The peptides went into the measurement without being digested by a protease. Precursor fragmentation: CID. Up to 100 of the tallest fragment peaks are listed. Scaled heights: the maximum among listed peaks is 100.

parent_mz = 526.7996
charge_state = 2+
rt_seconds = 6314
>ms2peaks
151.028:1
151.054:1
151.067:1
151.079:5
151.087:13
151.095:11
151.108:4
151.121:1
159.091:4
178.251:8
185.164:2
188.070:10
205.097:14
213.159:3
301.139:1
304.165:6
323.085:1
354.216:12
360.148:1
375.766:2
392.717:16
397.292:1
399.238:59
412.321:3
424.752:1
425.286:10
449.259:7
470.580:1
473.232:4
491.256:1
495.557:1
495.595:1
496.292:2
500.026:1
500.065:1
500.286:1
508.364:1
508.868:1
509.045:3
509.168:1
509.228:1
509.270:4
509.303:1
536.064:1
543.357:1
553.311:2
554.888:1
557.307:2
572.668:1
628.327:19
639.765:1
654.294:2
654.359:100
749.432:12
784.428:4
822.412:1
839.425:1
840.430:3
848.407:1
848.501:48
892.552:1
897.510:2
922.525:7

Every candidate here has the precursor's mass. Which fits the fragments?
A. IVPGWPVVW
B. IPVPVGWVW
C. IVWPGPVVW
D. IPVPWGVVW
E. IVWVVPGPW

Option C, IVWPGPVVW. Matched ions (b and y): 8 for A, 4 for B, 11 for C, 4 for D and 6 for E.

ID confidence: 0.99
Peak assignments: 159.09 (imm(W)), 185.16 (a2), 205.10 (y1), 213.16 (b2), 304.17 (y2), 399.24 (b3), 496.29 (b4), 500.29 (y4), 553.31 (b5), 557.31 (y5), 654.36 (y6), 749.43 (b7), 848.50 (b8)